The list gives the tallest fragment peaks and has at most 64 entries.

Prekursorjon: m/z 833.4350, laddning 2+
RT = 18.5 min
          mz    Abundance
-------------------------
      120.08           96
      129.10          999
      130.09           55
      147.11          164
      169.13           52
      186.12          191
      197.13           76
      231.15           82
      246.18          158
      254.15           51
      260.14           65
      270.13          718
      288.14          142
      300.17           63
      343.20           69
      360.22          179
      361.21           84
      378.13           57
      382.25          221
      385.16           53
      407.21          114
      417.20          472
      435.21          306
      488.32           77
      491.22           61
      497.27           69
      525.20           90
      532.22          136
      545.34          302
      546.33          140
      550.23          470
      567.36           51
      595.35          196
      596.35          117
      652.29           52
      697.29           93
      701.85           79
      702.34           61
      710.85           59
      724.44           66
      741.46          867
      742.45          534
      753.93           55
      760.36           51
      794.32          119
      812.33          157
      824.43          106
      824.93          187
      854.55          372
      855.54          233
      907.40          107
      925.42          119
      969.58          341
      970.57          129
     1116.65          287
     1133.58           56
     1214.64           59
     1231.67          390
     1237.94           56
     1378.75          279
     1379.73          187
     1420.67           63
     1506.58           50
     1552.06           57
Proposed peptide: [+27.9949]-MKFDFDVILPWVK
Posterior probability: 0.80
Other possibilities: [+27.9949]-MKFDFDIVLPWVK (0.05)
These differ by one swap of neighbours.
Observed mass: 1664.855 Da
Peak annotations (first sequence):
m/z 120.08: F immonium
m/z 129.10: y1-H2O
m/z 130.09: y1-NH3
m/z 147.11: y1
m/z 246.18: y2
m/z 260.14: a2
m/z 270.13: b2-H2O
m/z 288.14: b2
m/z 378.13: internal-DFD
m/z 407.21: a3
m/z 417.20: b3-H2O
m/z 435.21: b3
m/z 525.20: internal-FDFD
m/z 532.22: b4-H2O
m/z 550.23: b4
m/z 697.29: b5
m/z 701.85: b11-H2O++
m/z 702.34: b11-NH3++
m/z 710.85: b11++
m/z 753.93: y12++
m/z 794.32: b6-H2O
m/z 812.33: b6
m/z 824.43: precursor-H2O++
m/z 824.93: precursor-NH3++
m/z 854.55: y7
m/z 969.58: y8
m/z 1116.65: y9
m/z 1214.64: y10-NH3
m/z 1231.67: y10
m/z 1378.75: y11
m/z 1420.67: b11

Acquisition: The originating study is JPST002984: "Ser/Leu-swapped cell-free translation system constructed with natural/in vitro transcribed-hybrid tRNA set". Peptides translated from model mRNAs (M2/M3 with CU(U/C) or UC(U/C) codons) in an E. coli reconstituted cell-free translation system were analysed by LC-MS to assess amino acid misincorporation under a Ser/Leu-swapped genetic code. Sample conditions: organism: none (cell-free translation system, Escherichia coli components); material: cell-free translation products (peptides). enzyme=trypsin. Mass spectrometer Q Exactive, fragmentation HCD.